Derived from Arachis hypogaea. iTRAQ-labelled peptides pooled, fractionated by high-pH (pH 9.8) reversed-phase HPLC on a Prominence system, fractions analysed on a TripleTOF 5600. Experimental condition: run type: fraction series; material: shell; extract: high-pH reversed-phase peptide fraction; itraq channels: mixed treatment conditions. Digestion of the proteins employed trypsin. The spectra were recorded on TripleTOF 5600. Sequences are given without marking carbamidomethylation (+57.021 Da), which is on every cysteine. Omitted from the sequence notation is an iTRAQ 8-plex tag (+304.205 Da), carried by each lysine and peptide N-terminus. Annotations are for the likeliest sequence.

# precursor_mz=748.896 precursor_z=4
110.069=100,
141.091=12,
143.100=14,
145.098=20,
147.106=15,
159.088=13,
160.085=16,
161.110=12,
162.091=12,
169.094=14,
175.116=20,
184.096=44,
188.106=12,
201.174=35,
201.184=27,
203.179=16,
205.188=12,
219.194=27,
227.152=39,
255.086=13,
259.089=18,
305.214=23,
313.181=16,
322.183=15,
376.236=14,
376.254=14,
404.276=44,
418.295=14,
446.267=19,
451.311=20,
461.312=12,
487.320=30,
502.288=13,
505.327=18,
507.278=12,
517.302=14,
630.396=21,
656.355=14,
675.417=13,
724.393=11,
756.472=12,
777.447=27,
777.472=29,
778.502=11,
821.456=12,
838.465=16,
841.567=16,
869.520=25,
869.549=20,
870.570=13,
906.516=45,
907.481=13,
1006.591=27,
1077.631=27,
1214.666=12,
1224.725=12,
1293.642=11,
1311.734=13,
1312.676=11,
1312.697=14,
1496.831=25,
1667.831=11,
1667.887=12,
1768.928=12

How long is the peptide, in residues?
Residues: 26.

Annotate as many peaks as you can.
y1	175.116
y4	446.267
y5	517.302
y6	630.396
y7	777.472
y8	906.516
y12++	656.355
y16	1667.831
y17	1768.928
b1	404.276
b2	505.327
b6	869.549
b7	1006.591
b8	1077.631
b9	1224.725
b2-H2O	487.320
immonium H	110.069
whole tag	305.214

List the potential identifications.
VTPPGLHAFTPATSPGNHEFIAVATR - 0.99

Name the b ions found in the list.
b1, b2, b6, b7, b8 and b9.

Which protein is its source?
Dipeptidylpeptidase IV N-terminal domain-containing protein (Ahy_A07g033768, A0A445CA43), residues 302 to 327.

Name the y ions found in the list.
y1, y4, y5, y6, y7, y8, y12, y16 and y17.

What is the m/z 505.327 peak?
The peak at m/z 505.327 comes from b2, that is, the first 2 residues (VT), charge 1+.